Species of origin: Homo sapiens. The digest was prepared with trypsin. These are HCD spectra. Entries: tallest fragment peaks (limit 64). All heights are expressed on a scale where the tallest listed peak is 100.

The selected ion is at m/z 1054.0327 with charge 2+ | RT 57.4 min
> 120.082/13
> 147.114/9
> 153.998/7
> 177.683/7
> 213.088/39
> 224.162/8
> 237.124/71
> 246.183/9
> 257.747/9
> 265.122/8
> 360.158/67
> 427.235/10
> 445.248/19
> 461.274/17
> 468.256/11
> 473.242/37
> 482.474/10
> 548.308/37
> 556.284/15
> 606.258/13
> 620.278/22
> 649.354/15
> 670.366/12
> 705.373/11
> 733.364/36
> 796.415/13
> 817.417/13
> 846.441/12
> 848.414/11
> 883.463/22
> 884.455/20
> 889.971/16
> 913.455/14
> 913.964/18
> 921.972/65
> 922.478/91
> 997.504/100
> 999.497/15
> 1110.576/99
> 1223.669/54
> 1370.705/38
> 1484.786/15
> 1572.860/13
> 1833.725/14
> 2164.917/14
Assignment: TYPDFLM(ox)LLNSFTSSQVK
Confidence: 99%
Theoretical neutral mass: 2106.0343 Da
Backbone bonds with an ion: 11 of 17
From protein: Testis-expressed protein 26 (TEX26, Q8N6G2)
Residues: 243-260
Organism: Homo sapiens
Measured neutral mass: 2106.051 Da
Order not fixed by the main ion series: T1-Y2, P3-L6, S15-Q16
Fragment annotation: 997.50 y9, 1110.58 b9, 922.48 y16 2+ isotope, 237.12 a2, 360.16 internal-PDF, 921.97 y16 2+, 1223.67 y11, 213.09 internal-PD, 1370.71 y12, 473.24 internal-PDFL, 548.31 y5, 733.36 internal-PDFLM(ox)L, 883.46 y8, 620.28 internal-PDFLM(ox), 913.96 y16-NH3 2+ isotope, 461.27 y4, 889.97 y16-CH4SO 2+, 649.35 y6, 913.46 y16-NH3 2+, 796.42 y7, 606.26 b5-H2O, 120.08 immonium F, 147.11 y1, 246.18 y2, 265.12 b2